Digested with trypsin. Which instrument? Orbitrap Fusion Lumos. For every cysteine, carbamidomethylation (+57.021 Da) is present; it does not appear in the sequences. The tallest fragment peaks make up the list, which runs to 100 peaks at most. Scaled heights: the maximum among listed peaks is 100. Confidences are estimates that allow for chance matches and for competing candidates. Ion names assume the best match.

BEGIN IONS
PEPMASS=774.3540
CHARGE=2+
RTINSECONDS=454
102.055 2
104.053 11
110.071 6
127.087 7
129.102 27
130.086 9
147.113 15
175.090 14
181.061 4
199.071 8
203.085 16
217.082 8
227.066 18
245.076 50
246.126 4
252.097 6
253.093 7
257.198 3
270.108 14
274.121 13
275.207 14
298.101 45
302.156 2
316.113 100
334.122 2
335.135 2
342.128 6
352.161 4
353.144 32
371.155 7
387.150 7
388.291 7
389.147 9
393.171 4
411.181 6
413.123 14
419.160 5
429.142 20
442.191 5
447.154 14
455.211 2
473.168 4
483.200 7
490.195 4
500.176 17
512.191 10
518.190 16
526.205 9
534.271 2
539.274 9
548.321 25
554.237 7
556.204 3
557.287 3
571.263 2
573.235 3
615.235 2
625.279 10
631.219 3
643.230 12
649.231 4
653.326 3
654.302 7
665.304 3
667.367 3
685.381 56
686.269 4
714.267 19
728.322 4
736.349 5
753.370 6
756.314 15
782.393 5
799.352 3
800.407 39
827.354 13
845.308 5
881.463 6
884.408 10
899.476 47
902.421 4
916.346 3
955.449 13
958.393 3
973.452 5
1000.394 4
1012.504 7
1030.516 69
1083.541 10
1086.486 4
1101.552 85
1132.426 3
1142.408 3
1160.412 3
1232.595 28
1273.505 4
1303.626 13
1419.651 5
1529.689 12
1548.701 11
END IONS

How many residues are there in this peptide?
Peptide length = 13 residues.

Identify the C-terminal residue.
Lysine, symbol K.

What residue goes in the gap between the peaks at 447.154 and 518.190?
The residue matching the gap of 71.036 is alanine (A), residue mass 71.037.

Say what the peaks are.
y1 +K 147.113, y2 +K 275.207, y3 +L 388.291, y4 +C 548.321, y5 +H 685.381, y6 +D 800.407, y7 +V 899.476, y8 +M 1030.516, y9 +A 1101.552, y10 +M 1232.595, y11 +A 1303.626, b2 +ED 245.076, b3 +A 316.113, b4 +M 447.154, b5 +A 518.190, b6 +M 649.231, b10 1160.412, b11 +L 1273.505, y1-18 129.102, y1-17 130.086, y2-18 257.198, y6-18 782.393, y7-18 881.463, y8-18 1012.504, y9-18 1083.541, b2-18 227.066, b3-18 298.101, b4-18 429.142, b5-18 500.176, b6-18 631.219, b8-18 845.308, b10-18 1142.408, a1 102.055, a2 217.082, a4 419.160, a5 490.195, a10 1132.426, int. AM-28 175.090, int. AM 203.085, int. CL-28 246.126, int. DH 253.093, int. CL 274.121, int. MAM 334.122, int. VDH 352.161, int. DAMA 389.147, int. HCL 411.181, int. DHC 413.123, int. MVDH 483.200, int. VDHC 512.191, int. DHCL 526.205, int. HCLK 539.274, immonium M 104.053, immonium H 110.071

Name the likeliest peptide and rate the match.
EDAMAMVDHCLKK, confident, 99%

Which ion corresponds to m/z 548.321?
At m/z 548.321: y4, corresponding to the last 4 residues (CLKK), charge 1+.

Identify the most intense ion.
The peak at m/z 316.113 is the ion b3, which here means the first 3 residues (EDA), charge 1+.